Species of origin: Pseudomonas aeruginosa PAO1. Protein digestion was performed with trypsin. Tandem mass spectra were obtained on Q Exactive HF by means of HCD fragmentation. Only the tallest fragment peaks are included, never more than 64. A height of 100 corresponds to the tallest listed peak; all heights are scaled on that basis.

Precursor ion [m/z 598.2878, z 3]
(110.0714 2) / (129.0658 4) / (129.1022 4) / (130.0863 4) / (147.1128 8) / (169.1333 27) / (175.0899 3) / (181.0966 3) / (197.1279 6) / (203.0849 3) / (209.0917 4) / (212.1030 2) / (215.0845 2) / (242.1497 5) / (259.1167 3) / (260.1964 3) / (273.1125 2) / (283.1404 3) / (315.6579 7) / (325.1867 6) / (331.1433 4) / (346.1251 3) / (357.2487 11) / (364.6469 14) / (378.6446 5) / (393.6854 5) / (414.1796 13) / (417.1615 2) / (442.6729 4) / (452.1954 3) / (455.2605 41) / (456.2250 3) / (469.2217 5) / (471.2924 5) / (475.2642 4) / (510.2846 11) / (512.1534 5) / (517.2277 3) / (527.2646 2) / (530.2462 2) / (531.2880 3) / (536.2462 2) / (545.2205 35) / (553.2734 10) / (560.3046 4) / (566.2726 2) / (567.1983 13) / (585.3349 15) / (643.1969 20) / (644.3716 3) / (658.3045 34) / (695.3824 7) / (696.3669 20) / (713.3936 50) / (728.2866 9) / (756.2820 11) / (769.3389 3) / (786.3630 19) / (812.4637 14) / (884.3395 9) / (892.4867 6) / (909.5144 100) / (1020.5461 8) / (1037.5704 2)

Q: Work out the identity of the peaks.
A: y1 +K 147.1128 | y2 +L 260.1964 | y3 +P 357.2487 | y4 +N 471.2924 | y5 +N 585.3349 | y6 +Q 713.3936 | y7 +V 812.4637 | y8 +P 909.5144 | y8^2+ 455.2605 | y9 +Q 1037.5704 | b2 +MA 203.0849 | b3 +Q 331.1433 | b4 +T[Phospho] 512.1534 | b5 +M 643.1969 | b6 +I 756.2820 | b7 +Q 884.3395 | y1-H2O 129.1022 | y1-NH3 130.0863 | y6-NH3 696.3669 | y8-NH3 892.4867 | y9-NH3 1020.5461 | b4-H3PO4 414.1796 | b5-H3PO4 545.2205 | b6-H3PO4 658.3045 | b7-H3PO4 786.3630 | a2 175.0899 | a6 728.2866 | int PV-CO 169.1333 | int PV 197.1279 | int NP 212.1030 | int IQ 242.1497 | int QPV 325.1867 | int PVQNN 553.2734

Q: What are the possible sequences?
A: MAQT[Phospho]MIQPVQNNPLK (0.99)

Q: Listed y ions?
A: y1, y2, y3, y4, y5, y6, y7, y8 and y9.

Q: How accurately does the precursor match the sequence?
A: The error is +0.2 ppm relative to the theoretical m/z of 598.2877.

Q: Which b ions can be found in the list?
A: b2, b3, b4, b5, b6 and b7.